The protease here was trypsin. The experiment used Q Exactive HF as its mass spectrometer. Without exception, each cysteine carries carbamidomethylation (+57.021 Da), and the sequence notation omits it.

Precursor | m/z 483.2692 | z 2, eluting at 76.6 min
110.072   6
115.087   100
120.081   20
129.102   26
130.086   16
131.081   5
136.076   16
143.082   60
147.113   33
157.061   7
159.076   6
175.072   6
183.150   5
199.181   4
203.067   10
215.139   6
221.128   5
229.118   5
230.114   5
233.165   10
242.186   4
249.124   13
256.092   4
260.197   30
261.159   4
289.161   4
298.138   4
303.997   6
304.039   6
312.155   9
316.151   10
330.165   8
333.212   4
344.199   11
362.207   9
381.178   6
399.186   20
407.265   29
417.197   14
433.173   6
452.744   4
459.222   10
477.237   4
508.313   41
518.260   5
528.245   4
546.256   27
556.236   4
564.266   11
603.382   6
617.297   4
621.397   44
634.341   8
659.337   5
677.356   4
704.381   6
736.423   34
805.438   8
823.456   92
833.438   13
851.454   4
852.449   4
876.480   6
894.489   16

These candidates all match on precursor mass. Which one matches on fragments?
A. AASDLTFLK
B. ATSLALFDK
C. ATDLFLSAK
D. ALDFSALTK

A: AASDLTFLK. Matched b and y ions stand at 10 for A, 2 for B, 2 for C and 2 for D.

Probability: 99%
Ions assigned: a2+ (115.087), imm(F) (120.081), y1-H2O+ (129.102), y1-NH3+ (130.086), int AS-CO (131.081), b2+ (143.082), y1+ (147.113), int AS (159.076), int SD-CO (175.072), int SD (203.067), int LT (215.139), int TF-CO (221.128), int DL (229.118), b3+ (230.114), int FL-CO (233.165), y2-H2O+ (242.186), int TF (249.124), y2+ (260.197), int FL (261.159), int SDL-H2O (298.138), int DLT-H2O (312.155), int SDL (316.151), int DLT (330.165), int LTF-H2O (344.199), int LTF (362.207), y3+ (407.265), int SDLT (417.197), int DLTF (477.237), y4+ (508.313), y5-H2O+ (603.382), y5+ (621.397), y6+ (736.423), y7-H2O+ (805.438), y7+ (823.456), y8-H2O+ (876.480), y8+ (894.489)